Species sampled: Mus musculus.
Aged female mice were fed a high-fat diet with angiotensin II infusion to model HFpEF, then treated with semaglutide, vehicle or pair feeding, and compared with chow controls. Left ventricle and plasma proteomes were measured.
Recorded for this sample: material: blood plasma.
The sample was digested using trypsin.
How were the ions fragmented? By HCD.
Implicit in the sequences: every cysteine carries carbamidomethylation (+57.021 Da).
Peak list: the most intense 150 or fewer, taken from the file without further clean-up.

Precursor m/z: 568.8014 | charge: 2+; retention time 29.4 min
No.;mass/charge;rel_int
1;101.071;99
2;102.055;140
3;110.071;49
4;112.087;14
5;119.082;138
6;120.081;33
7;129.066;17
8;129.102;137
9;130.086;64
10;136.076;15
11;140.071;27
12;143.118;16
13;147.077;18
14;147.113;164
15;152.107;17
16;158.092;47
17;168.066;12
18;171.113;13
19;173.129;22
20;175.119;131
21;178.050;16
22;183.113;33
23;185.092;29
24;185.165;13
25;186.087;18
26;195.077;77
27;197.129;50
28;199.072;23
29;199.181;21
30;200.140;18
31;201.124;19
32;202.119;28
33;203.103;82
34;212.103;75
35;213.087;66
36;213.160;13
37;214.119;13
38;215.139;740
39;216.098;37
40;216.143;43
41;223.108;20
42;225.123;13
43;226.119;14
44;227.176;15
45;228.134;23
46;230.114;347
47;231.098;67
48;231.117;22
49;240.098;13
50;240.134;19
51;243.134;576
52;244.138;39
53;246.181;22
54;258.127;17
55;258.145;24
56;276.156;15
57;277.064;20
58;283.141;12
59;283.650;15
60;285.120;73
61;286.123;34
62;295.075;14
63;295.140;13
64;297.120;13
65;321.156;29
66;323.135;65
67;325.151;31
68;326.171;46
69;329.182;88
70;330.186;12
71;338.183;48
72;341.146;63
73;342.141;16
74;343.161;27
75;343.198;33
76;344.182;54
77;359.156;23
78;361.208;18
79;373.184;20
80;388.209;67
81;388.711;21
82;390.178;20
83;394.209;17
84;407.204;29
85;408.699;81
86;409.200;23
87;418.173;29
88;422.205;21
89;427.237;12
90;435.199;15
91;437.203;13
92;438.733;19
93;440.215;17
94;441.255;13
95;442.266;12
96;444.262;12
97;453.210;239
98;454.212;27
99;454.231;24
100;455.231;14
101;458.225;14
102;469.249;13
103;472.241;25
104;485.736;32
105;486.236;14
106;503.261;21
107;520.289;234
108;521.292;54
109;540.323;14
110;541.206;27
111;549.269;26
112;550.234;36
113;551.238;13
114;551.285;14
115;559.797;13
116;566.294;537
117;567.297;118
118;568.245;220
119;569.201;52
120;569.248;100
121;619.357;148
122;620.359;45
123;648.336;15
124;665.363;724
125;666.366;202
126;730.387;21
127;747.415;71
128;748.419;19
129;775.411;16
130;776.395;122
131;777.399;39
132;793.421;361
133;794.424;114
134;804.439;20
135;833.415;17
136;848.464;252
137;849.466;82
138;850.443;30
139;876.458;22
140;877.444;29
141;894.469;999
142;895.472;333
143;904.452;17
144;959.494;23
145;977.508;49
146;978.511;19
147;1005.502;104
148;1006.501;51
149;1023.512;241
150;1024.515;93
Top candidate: LETQVLS(+27.99)YR - good, 90%
Formula: C50H81N13O17
Precursor error: +0.8 ppm
Backbone bonds with an ion: 8 of 8
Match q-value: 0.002
Source protein: Alpha-1B-glycoprotein (A1bg, Q19LI2)
Species: Mus musculus
Measured neutral mass: 1135.588 Da
Residues the ladder does not order: none
Peak labels: Q immonium 101.071 | E immonium 102.055 | R-NH3 immonium 112.087 | Y immonium 136.076 | y1-NH3 158.092 | y1 175.119 | internal-VL-CO 185.165 | internal-QV-CO 200.140 | internal-TQ-CO 202.119 | internal-ET-CO 203.103 | internal-TQ-H2O 212.103 | internal-ET-H2O 213.087 | internal-VL 213.160 | a2 215.139 | a2 isotope 216.143 | b2-H2O 225.123 | internal-QV 228.134 | internal-TQ 230.114 | internal-ET 231.098 | internal-TQ isotope 231.117 | b2 243.134 | b2 isotope 244.138 | y4++ 283.650 | y2-NH3 321.156 | b3-H2O 326.171 | internal-TQV 329.182 | internal-TQV isotope 330.186 | y2 338.183 | internal-ETQ-H2O 341.146 | b3 344.182 | internal-ETQ 359.156 | y6-H2O++ 388.209 | y6-H2O++ isotope 388.711 | y3-H2O 435.199 | y7-H2O++ 438.733 | internal-TQVL 442.266 | y3 453.210 | y3 isotope 454.212 | b4-H2O 454.231 | b4-H2O isotope 455.231 | internal-ETQV 458.225 | b4 472.241 | y4-NH3 549.269 | precursor-H2O++ 559.797 | y4 566.294 | y4 isotope 567.297 | y5-NH3 648.336 | y5 665.363 | y5 isotope 666.366 | y6-H2O 775.411 | y6-NH3 776.395 | y6-NH3 isotope 777.399 | y6 793.421 | y6 isotope 794.424 | y7-H2O 876.458 | y7-NH3 877.444 | y7 894.469 | y7 isotope 895.472 | y8-H2O 1005.502 | y8-H2O isotope 1006.501 | y8 1023.512 | y8 isotope 1024.515